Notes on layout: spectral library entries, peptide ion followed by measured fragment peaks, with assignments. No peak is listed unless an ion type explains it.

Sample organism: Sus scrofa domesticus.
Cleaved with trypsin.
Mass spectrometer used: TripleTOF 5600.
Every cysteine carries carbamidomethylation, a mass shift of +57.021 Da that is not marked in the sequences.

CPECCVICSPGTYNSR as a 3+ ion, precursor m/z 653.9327
133.043 6 a1
136.074 2 imm(Y)
175.116 2 y1
256.130 2 internal PGT
258.095 3 b2
321.069 3 internal CC
359.163 2 y3-NH3
376.201 5 y3
387.133 11 b3
388.690 5 y7-H2O^2
397.693 22 y7^2
420.137 4 internal CCV
441.207 5 y8^2
539.258 7 y4
547.168 10 b4
640.309 10 y5
679.316 4 y6-H2O
697.328 34 y6
707.190 33 b5
759.313 5 internal PECCVI
776.359 5 y7-H2O
777.356 8 y7-NH3
778.267 8 a6
794.378 100 y7
806.261 62 b6
863.417 5 y8-H2O
881.411 38 y8
891.369 4 y15-H2O^2
919.345 34 b7
1023.431 4 y9-H2O
1041.435 55 y9
1079.370 4 b8
1148.409 2 b9-H2O
1154.518 9 y10
1166.412 11 b9
Probability correct: 0.98

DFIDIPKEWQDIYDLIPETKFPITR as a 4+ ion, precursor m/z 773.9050
120.081 3 imm(F)
136.077 2 imm(Y)
159.094 3 imm(W)
175.120 2 y1
226.156 5 internal PK
227.100 3 internal PE
229.118 5 internal ID
235.109 38 a2
263.103 16 b2
279.098 5 internal YD
328.152 2 internal PET
392.180 8 internal DIY
486.304 10 y4
491.215 10 b4
541.275 5 internal PKEW
544.810 17 y9^2
603.310 8 internal PETKF
633.367 15 y5
669.334 6 internal PKEWQ
715.393 2 y12^2
761.465 6 y6
769.395 2 prec-H2O^4
784.360 14 internal PKEWQD
796.934 4 y13^2
862.510 15 y7
910.993 3 y15^2
944.174 4 y23^3
991.543 4 y8
1070.617 3 y9-H2O
1088.610 100 y9
1107.553 3 b18-NH3^2
1144.563 2 b9
1201.711 7 y10
1314.759 2 y11
1387.626 6 b11
1429.790 4 y12
2489.312 9 y20
Probability correct: 0.99